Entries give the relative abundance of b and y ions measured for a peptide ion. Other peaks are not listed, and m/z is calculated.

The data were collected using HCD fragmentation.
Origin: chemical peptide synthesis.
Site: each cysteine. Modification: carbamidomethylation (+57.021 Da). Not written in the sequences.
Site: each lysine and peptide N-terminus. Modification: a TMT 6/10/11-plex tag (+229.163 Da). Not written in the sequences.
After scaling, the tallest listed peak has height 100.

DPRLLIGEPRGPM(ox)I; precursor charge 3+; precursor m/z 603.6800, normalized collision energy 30
299.68 1 b3++
345.20 100 b1+
562.34 7 b8++
686.37 3 y6+
732.92 62 y13++

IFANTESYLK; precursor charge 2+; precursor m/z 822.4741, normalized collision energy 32
343.25 100 b1+
376.28 70 y1+
489.36 35 y2+
490.32 53 b2+
561.36 39 b3+
652.42 23 y3+
675.40 28 b4+
739.46 46 y4+
776.45 18 b5+
868.50 25 y5+
905.49 33 b6+
969.55 26 y6+
992.53 22 b7+
1083.59 38 y7+
1154.63 45 y8+
1155.59 38 b8+
1268.67 28 b9+
1301.69 90 y9+

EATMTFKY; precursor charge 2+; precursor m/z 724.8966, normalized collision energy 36
359.21 100 b1+
430.25 60 b2+
531.30 64 b3+
539.34 57 y2+
634.36 69 b7++
662.34 55 b4+
686.41 44 y3+
763.39 59 b5+
787.46 38 y4+
910.45 24 b6+
918.50 29 y5+
1019.54 27 y6+
1090.58 33 y7+

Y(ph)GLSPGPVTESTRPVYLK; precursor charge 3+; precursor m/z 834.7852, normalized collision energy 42
376.28 100 y1+
473.20 41 b1+
489.36 38 y2+
502.83 4 y6++
530.22 46 b2+
596.87 24 y8++
643.31 55 b3+
652.42 41 y3+
711.91 4 y10++
730.34 70 b4+
751.49 10 y4+
809.97 13 y12++
838.48 13 y13++
848.54 74 y5+
884.41 52 b6+
887.01 65 y14++
930.53 21 y15++
987.07 6 y16++
1015.58 7 y17++
1080.53 10 b8+
1618.94 14 y12+
1773.01 12 y14+

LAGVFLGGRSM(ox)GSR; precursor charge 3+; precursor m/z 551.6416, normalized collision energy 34
175.12 40 y1+
319.17 13 y3+
343.25 27 b1+
414.29 7 b2+
471.31 27 b3+
550.84 27 b9++
553.24 13 y5+
570.38 100 b4+
594.36 7 b10++
655.84 20 y13++
717.45 80 b5+
739.90 13 b13++

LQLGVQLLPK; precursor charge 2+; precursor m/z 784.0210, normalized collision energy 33
343.25 16 b1+
376.28 6 y1+
471.31 23 b2+
473.33 100 y2+
584.40 15 b3+
586.41 14 y3+
641.42 11 b4+
699.50 8 y4+
740.49 15 b5+
827.56 10 y5+
868.55 16 b6+
926.62 3 y6+
981.63 21 b7+
983.65 11 y7+
1094.71 28 b8+
1096.73 5 y8+
1224.79 4 y9+

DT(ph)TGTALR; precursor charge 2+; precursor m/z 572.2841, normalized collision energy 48
175.12 100 y1+
288.20 7 y2+
345.20 35 b1+
359.24 7 y3+
460.29 4 y4+
517.31 9 y5+
526.21 2 b2+
618.36 14 y6+